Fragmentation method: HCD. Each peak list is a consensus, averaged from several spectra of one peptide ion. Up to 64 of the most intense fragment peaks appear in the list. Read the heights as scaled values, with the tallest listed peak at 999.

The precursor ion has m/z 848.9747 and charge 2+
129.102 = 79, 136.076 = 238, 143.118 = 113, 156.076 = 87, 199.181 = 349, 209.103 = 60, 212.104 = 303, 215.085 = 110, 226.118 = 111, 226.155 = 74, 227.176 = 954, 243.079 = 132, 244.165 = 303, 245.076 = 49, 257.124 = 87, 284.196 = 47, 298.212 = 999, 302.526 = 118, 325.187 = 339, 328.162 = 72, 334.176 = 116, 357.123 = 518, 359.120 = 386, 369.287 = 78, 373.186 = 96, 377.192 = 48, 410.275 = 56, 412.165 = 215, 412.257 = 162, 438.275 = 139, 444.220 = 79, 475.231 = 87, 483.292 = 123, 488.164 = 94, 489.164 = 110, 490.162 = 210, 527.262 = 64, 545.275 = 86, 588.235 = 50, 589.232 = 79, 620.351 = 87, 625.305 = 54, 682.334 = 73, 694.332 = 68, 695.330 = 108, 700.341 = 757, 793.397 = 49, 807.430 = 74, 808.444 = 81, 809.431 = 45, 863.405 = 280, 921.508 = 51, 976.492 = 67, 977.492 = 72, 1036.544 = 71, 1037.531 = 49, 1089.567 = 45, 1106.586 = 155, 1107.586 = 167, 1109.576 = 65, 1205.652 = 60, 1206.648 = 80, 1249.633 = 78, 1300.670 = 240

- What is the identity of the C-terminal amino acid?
  H (histidine).

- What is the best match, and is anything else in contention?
  LLAVPNLIYPQFATH
Confidence: confident

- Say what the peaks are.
  b3 = 298.212; b2 = 227.176; y6 = 700.341; a2 = 199.181; PNL internal = 325.187; PN internal = 212.104; y7 = 863.405; y11 = 1300.670; Imm-Y = 136.076; PNLI internal = 438.275; PQ internal = 226.118; PQF internal = 373.186; y2 = 257.124; y1 = 156.076; y4 = 475.231; PQFAT internal = 545.275; PQFA internal = 444.220; y6-H2O = 682.334; y3 = 328.162; y8+i = 977.492; y8 = 976.492; LAV internal = 284.196; y9 = 1089.567

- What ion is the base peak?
  m/z: 298.212 | Ion: b3 | Description: the first 3 residues (LLA), charge 1+

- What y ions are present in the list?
  y1, y2, y3, y4, y6, y7, y8, y9 and y11.

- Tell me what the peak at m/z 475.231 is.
  m/z 475.231: y4, the last 4 residues (FATH), charge 1+.

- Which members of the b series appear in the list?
  b2 and b3.